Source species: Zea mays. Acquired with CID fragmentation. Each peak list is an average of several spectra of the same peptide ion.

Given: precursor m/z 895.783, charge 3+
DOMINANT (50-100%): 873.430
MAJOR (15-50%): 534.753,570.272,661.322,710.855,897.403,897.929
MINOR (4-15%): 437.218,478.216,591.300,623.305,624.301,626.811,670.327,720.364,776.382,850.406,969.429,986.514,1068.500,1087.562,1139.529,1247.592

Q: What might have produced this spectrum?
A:
1) HASEVVGTMGVALSVC(cam)TLPGQITSDR: 99%

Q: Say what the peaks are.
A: y8^2 at 437.218, y4 at 478.216, b11^2 at 534.753, b12^2 at 570.272, y5 at 591.300, b6 at 623.305, y11^2 at 624.301, b13^2 at 626.811, b14-18^2 at 661.322, b14^2 at 670.327, b15-18^2 at 710.855, y7 at 776.382, b17^2 at 850.406, y8 at 873.430, b18-18^2 at 897.929, b10 at 969.429, y9 at 986.514, b11 at 1068.500, y10 at 1087.562, b12 at 1139.529, y11 at 1247.592

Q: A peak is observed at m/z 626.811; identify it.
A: m/z 626.811, ion b13^2, the first 13 residues (HASEVVGTMGVAL), charge 2+.

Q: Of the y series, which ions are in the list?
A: y4, y5, y7, y8, y9, y10 and y11.

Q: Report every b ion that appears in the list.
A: b6, b10, b11, b12, b13, b14 and b17.